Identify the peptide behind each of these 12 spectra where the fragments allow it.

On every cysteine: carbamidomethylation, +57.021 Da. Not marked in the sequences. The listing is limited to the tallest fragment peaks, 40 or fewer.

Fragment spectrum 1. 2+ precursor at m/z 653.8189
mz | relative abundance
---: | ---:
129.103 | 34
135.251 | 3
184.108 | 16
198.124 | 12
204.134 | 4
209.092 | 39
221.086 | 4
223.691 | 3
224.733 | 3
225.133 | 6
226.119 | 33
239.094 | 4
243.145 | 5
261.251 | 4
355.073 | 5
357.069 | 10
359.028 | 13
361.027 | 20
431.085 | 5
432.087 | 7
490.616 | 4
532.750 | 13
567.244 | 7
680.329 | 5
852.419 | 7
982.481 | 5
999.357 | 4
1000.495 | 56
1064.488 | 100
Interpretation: NKPDATLTM(ox)DGK (fairly high, 90%)
Precursor error: -0.2 ppm
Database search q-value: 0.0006
Source protein: Hydroxysteroid dehydrogenase-like protein 2 (LOC113494723, A0A7E5VKX6)
Fragment matches: 204.134 -> y2+; 567.244 -> y5+; 680.329 -> y6+; 852.419 -> y8+; 1064.488 -> y10+; 532.750 -> y10++; 243.145 -> b2+; 129.103 -> y1-H2O+; 1000.495 -> y10-CH4SO+; 225.133 -> b2-H2O+; 226.119 -> b2-NH3+

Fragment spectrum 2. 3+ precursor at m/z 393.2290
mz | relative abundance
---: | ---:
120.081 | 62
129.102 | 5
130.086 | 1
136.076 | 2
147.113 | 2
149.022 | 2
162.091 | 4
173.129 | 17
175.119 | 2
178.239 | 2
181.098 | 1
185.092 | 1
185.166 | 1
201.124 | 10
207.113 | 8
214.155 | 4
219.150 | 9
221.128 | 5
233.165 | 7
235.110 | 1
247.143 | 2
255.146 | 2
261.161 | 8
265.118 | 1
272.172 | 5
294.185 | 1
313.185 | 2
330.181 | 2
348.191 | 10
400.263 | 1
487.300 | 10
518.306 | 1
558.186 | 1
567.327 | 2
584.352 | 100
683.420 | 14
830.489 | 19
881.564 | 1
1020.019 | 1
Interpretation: FSIFVPSKPR (high, 99%)
Precursor error: -0.3 ppm
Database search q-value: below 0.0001
Source protein: glycerol kinase (LOC113505207, A0A7E5WS31)
Fragment matches: 175.119 -> y1+; 272.172 -> y2+; 400.263 -> y3+; 487.300 -> y4+; 584.352 -> y5+; 683.420 -> y6+; 830.489 -> y7+; 235.110 -> b2+; 348.191 -> b3+; 255.146 -> y2-NH3+; 567.327 -> y5-NH3+; 330.181 -> b3-H2O+; 207.113 -> a2+; 173.129 -> int. SI-CO; 185.092 -> int. PS; 201.124 -> int. SI; 219.150 -> int. FV-CO; 233.165 -> int. IF-CO; 247.143 -> int. FV; 261.161 -> int. IF; 313.185 -> int. PSK; 120.081 -> Imm-F

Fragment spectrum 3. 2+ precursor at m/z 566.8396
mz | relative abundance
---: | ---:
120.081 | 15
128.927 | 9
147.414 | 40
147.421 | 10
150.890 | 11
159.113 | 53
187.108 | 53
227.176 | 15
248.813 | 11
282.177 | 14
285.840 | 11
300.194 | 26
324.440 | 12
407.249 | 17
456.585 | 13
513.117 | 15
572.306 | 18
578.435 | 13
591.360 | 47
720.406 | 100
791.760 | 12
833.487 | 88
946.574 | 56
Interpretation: SVLIEGVLFR (fairly high, 90%)
Precursor error: -0.5 ppm
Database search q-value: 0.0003
Fragment matches: 591.360 -> y5+; 720.406 -> y6+; 833.487 -> y7+; 946.574 -> y8+; 187.108 -> b2+; 300.194 -> b3+; 282.177 -> b3-H2O+; 159.113 -> a2+; 227.176 -> int. LI; 120.081 -> Imm-F

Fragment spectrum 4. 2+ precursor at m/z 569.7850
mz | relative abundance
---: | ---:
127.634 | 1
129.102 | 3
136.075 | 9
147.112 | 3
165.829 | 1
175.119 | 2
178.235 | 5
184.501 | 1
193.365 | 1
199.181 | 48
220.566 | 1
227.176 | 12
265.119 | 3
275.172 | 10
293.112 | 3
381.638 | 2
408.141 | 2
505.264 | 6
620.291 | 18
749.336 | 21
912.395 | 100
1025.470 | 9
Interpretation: LIYEDTEGAK (high, 99%)
Precursor error: +0.1 ppm
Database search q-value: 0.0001
Source protein: Chromatin assembly factor 1 subunit B (LOC113497710, A0A7E5VXY1)
Fragment matches: 147.112 -> y1+; 275.172 -> y3+; 505.264 -> y5+; 620.291 -> y6+; 749.336 -> y7+; 912.395 -> y8+; 1025.470 -> y9+; 227.176 -> b2+; 129.102 -> y1-H2O+; 199.181 -> a2+; 265.119 -> int. YE-CO; 293.112 -> int. YE; 408.141 -> int. YED; 136.075 -> Imm-Y

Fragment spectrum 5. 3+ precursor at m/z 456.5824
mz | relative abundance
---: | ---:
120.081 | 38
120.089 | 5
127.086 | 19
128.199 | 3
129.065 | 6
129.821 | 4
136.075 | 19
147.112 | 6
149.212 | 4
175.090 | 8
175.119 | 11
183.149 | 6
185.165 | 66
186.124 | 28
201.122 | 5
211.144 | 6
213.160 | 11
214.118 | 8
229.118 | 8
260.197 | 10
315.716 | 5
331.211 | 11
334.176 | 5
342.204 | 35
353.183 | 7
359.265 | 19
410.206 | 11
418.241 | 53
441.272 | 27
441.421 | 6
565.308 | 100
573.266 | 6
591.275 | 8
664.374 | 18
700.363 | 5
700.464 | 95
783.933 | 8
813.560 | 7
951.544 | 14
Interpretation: EQLGYIVFSGVR (high, 99%)
Precursor error: +0.6 ppm
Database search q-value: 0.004
Source protein: Insulin-degrading enzyme (LOC113505516, A0A7E5WU41)
Fragment matches: 175.119 -> y1+; 331.211 -> y3+; 418.241 -> y4+; 565.308 -> y5+; 664.374 -> y6+; 591.275 -> b5+; 353.183 -> b3-H2O+; 410.206 -> b4-H2O+; 573.266 -> b5-H2O+; 334.176 -> int. LGY; 120.081 -> Imm-F; 136.075 -> Imm-Y

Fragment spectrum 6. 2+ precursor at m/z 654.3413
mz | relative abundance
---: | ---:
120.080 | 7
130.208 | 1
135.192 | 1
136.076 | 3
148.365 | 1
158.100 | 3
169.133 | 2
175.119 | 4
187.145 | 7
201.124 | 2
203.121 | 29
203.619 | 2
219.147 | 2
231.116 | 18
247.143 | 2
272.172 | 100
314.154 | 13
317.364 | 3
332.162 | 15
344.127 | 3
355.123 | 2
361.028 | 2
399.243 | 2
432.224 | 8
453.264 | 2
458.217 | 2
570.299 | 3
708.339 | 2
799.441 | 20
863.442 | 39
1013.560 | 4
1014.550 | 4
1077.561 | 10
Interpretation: MVTLPMDILM(ox)K (low, 60%); or MVTLPM(ox)DILMK (very low, 30%)
These differ only in where the modification sits.
Fragment matches (first sequence): 863.442 -> y7+; 432.224 -> y7++; 1077.561 -> y9+; 231.116 -> b2+; 332.162 -> b3+; 1014.550 -> b9+; 799.441 -> y7-CH4SO+; 314.154 -> b3-H2O+; 203.121 -> a2+; 201.124 -> int. VT; 344.127 -> int. PMD; 570.299 -> int. PMDIL

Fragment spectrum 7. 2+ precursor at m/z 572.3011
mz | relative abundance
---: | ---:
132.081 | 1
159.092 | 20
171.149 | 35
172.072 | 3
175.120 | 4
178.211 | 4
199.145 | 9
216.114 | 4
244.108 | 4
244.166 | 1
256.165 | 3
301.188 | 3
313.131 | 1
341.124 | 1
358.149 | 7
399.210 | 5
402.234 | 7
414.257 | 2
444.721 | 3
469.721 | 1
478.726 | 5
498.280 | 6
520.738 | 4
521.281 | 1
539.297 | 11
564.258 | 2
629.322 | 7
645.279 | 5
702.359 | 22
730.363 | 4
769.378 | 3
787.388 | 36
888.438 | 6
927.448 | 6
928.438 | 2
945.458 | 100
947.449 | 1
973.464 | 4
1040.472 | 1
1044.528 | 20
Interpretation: VVGWYHTGPK (high, 99%)
Precursor error: +0.3 ppm
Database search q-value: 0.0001
Fragment matches: 244.166 -> y2+; 301.188 -> y3+; 402.234 -> y4+; 539.297 -> y5+; 702.359 -> y6+; 888.438 -> y7+; 444.721 -> y7++; 945.458 -> y8+; 1044.528 -> y9+; 199.145 -> b2+; 256.165 -> b3+; 521.281 -> y5-H2O+; 927.448 -> y8-H2O+; 928.438 -> y8-NH3+; 171.149 -> a2+; 216.114 -> int. GW-CO; 244.108 -> int. GW; 159.092 -> Imm-W

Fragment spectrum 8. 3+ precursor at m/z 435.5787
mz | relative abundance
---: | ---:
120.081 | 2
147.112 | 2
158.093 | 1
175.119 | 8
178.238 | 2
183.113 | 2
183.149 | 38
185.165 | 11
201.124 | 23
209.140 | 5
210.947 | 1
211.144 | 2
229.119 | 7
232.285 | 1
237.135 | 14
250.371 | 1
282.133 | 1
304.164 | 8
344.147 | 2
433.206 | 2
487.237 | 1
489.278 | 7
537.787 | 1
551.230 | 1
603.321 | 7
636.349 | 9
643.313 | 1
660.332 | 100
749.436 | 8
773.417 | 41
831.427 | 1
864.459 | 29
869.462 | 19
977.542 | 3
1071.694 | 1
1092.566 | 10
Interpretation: VLDLDLFRADK (high, 99%)
Precursor error: +0.5 ppm
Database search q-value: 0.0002
Fragment matches: 147.112 -> y1+; 489.278 -> y4+; 636.349 -> y5+; 749.436 -> y6+; 864.459 -> y7+; 977.542 -> y8+; 1092.566 -> y9+; 603.321 -> y10++; 537.787 -> y9-H2O++; 185.165 -> a2+; 344.147 -> int. DLD; 120.081 -> Imm-F

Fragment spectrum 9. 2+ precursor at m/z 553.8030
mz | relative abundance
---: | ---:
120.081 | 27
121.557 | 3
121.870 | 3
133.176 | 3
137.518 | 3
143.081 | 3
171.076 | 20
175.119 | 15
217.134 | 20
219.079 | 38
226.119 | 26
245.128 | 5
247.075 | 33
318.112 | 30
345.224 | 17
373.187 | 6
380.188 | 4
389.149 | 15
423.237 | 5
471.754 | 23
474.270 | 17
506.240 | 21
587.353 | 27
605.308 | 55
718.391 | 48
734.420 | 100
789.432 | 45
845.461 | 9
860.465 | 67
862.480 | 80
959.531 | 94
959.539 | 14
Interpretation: FPQFLEGIR (high, 99%)
Precursor error: -0.5 ppm
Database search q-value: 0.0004
Source protein: Adenosylhomocysteinase (LOC113493478, A0A7E5VG48)
Fragment matches: 175.119 -> y1+; 345.224 -> y3+; 474.270 -> y4+; 587.353 -> y5+; 734.420 -> y6+; 862.480 -> y7+; 959.531 -> y8+; 245.128 -> b2+; 373.187 -> b3+; 845.461 -> y7-NH3+; 471.754 -> y8-NH3++; 217.134 -> a2+; 226.119 -> int. PQ; 120.081 -> Imm-F

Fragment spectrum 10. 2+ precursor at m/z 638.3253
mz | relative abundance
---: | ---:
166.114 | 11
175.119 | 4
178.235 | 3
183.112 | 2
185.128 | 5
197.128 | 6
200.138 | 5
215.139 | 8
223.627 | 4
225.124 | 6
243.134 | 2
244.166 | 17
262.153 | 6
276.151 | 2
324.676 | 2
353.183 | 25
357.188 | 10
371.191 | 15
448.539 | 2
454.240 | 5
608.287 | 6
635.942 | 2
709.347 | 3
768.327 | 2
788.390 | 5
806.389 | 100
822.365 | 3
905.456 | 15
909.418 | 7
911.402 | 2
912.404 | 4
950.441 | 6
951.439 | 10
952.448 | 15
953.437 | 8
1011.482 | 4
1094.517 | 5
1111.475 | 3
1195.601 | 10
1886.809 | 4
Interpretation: ELQVPTSGSTEK (high, 99%)
Precursor error: +0.5 ppm
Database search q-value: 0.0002
Source protein: Polycomb group protein Psc-like (LOC113501397, A0A7E5WCF4)
Fragment matches: 276.151 -> y2+; 608.287 -> y6+; 806.389 -> y8+; 905.456 -> y9+; 243.134 -> b2+; 371.191 -> b3+; 225.124 -> b2-H2O+; 353.183 -> b3-H2O+; 215.139 -> a2+; 197.128 -> int. VP

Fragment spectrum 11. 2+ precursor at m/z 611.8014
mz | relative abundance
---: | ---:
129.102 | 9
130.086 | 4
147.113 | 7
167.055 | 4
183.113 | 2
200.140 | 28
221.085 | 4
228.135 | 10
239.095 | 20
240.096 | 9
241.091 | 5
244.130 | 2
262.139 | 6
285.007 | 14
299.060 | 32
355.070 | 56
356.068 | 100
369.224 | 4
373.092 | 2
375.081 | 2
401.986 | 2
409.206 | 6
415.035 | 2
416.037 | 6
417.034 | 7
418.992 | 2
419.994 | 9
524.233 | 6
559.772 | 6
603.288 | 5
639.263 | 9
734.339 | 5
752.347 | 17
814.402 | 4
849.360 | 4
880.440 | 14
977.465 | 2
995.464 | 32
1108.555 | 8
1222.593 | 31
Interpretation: NLDKLDDFDK (high, 99%)
Precursor error: +0.4 ppm
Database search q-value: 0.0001
Source protein: Phosphoinositide 3-kinase adapter protein 1 isoform X1 (LOC113497785, A0A7E5VY85)
Fragment matches: 147.113 -> y1+; 262.139 -> y2+; 409.206 -> y3+; 524.233 -> y4+; 639.263 -> y5+; 752.347 -> y6+; 880.440 -> y7+; 995.464 -> y8+; 1108.555 -> y9+; 228.135 -> b2+; 814.402 -> b7+; 129.102 -> y1-H2O+; 130.086 -> y1-NH3+; 244.130 -> y2-H2O+; 734.339 -> y6-H2O+; 977.465 -> y8-H2O+; 200.140 -> a2+; 603.288 -> precursor-NH3++; 1222.593 -> precursor+

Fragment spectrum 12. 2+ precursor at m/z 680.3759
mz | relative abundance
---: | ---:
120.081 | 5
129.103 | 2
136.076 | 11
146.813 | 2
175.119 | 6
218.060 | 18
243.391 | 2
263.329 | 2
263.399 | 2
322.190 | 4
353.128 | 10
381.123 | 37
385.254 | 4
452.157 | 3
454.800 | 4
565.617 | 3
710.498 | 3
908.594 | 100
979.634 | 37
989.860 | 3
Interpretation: CGYAPTVLLPLR (high, 99%)
Precursor error: -0.6 ppm
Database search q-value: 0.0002
Source protein: non-specific serine/threonine protein kinase (LOC113503141, A0A7E5WKW3)
Fragment matches: 175.119 -> y1+; 385.254 -> y3+; 710.498 -> y6+; 908.594 -> y8+; 454.800 -> y8++; 979.634 -> y9+; 218.060 -> b2+; 381.123 -> b3+; 452.157 -> b4+; 353.128 -> a3+; 136.076 -> Imm-Y

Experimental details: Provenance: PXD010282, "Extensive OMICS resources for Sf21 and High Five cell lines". Organisms in this study: Spodoptera frugiperda and Trichoplusia ni. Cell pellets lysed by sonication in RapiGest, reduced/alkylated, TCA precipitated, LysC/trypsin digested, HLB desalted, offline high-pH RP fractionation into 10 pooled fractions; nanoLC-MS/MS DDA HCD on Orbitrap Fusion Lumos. Cleaved with trypsin. The peak lists were processed by MaxQuant, which moves fragments of known charge to their 1+ m/z.